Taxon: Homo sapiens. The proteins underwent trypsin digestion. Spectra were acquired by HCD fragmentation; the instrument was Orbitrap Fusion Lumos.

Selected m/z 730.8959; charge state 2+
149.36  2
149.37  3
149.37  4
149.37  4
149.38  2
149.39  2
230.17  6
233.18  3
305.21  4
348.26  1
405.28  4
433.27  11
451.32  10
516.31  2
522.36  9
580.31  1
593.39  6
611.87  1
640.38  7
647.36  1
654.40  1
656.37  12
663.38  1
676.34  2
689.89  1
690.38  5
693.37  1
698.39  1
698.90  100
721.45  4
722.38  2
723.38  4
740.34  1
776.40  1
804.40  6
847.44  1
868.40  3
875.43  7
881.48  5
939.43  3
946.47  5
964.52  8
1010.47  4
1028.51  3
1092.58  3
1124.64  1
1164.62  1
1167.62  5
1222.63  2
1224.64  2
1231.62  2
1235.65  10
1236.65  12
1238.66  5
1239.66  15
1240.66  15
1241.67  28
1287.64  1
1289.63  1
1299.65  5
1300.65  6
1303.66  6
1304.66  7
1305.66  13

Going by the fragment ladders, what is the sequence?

The 2+ precursor ion, m/z 730.8959, has neutral mass 1459.777 Da.

y series, read from the C-terminus, beginning at water plus a proton (19.018):
y1 451.32: +432.30 = K(+304.21)
y2 522.36: +71.04 = A
y3 593.39: +71.03 = A
y4 721.45: +128.06 = Q
y5 881.48: +160.03 = C(+57.02)
y6 1028.51: +147.03 = M(+15.99)
Final y -> MH+: 432.27 = Q with the terminal +304.21

b ladder, starting at 1.007 for a proton, read from the N-terminus:
b1 433.27: +432.26 = Q with the terminal +304.21
b2 580.31: +147.04 = M(+15.99)
b3 740.34: +160.03 = C(+57.02)
b4 868.40: +128.06 = Q
b5 939.43: +71.03 = A
b6 1010.47: +71.04 = A
MH+ - H2O - last b ion: 432.30 = K(+304.21)

Result: (+304.21)-QM(+15.99)C(+57.02)QAAK(+304.21), 1459.777 Da (calculated).

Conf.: firm
Assignments: 451.32 y_1, 522.36 y_2, 593.39 y_3, 721.45 y_4, 881.48 y_5, 1028.51 y_6, 433.27 b_1, 580.31 b_2, 740.34 b_3, 868.40 b_4, 939.43 b_5, 1010.47 b_6, 964.52 y_6-CH4SO, 516.31 b_2-CH4SO, 676.34 b_3-CH4SO, 804.40 b_4-CH4SO, 875.43 b_5-CH4SO, 946.47 b_6-CH4SO, 405.28 a_1, 698.90 parent-CH4SO 2+, 722.38 parent-NH3 2+, 305.21 whole tag